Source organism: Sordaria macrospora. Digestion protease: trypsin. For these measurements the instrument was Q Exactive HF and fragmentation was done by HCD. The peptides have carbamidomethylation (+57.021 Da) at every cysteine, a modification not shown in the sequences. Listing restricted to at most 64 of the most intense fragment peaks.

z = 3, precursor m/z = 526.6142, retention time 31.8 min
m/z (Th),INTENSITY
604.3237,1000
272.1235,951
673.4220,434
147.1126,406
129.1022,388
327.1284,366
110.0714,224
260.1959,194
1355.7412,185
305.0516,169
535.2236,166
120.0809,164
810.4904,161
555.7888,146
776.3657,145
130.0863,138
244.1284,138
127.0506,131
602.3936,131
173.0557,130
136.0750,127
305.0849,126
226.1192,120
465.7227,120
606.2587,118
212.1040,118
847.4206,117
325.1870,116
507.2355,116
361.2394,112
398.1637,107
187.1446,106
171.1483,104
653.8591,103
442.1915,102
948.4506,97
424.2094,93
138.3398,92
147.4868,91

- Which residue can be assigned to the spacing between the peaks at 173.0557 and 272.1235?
  Taking the difference yields 99.0678, in agreement with valine (V), residue mass 99.0684.

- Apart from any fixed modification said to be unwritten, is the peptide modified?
  No, none to report.

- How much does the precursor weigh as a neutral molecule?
  1576.821 Da, obtained as 3 × (m/z − 1.00728).

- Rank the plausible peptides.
  1. GDVVPNDAHAAVATLK (99%)

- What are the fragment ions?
  110.0714 imm H
129.1022 y(1)-H2O
130.0863 y(1)-NH3
147.1126 y(1)
173.0557 b(2)
212.1040 internal PN
244.1284 a(3)
260.1959 y(2)
272.1235 b(3)
327.1284 internal PND
361.2394 y(3)
398.1637 internal PNDA
535.2236 internal PNDAH
602.3936 y(6)
604.3237 y(12)^2+
606.2587 internal PNDAHA
653.8591 y(13)^2+
673.4220 y(7)
810.4904 y(8)

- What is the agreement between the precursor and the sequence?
  By calculation the m/z is 526.6142, which means an error of -0.1 ppm.

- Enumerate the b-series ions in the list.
  b2 and b3.